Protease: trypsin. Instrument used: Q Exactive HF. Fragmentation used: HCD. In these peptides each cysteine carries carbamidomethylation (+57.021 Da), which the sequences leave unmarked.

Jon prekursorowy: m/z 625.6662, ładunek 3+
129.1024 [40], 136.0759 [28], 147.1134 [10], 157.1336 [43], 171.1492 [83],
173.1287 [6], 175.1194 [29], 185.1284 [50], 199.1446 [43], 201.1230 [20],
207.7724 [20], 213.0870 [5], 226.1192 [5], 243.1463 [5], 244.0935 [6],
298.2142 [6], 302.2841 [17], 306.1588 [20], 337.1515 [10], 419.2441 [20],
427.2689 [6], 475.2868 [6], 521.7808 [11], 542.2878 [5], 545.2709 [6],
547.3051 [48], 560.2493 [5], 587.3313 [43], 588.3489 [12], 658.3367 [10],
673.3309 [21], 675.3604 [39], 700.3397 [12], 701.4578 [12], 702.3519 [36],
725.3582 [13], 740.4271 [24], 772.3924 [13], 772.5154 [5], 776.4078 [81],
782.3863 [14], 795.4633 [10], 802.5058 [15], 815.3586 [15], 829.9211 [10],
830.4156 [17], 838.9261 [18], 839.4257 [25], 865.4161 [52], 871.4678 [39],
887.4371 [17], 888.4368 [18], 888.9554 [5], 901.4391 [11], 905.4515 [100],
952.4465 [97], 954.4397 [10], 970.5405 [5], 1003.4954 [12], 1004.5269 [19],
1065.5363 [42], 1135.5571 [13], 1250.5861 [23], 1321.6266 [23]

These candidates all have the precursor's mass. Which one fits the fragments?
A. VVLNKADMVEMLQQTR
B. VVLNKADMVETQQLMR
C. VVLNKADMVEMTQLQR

VVLNKADMVETQQLMR, candidate B.

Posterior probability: 99%
Fragment matches:
ion	m/z
a2	171.1492
y1	175.1194
b2	199.1446
internal NK	243.1463
y2	306.1588
y3	419.2441
internal LNKA	427.2689
y4	547.3051
y5-NH3	658.3367
y5	675.3604
y12++	725.3582
b7	740.4271
y6	776.4078
y13++	782.3863
y14-H2O++	829.9211
y14-NH3++	830.4156
y14++	838.9261
y14++ M+1	839.4257
b8	871.4678
y7-H2O	887.4371
y7-NH3	888.4368
y7	905.4515
b9	970.5405
y8	1004.5269
y9	1135.5571
y10	1250.5861
y11	1321.6266
Likely interfering peptide: GNRGDSIDQCALIQSIK, 3+, precursor 625.65. Ions: y1 147.1134, y4 475.2868, b7 700.3397, y6 701.4578, b8 815.3586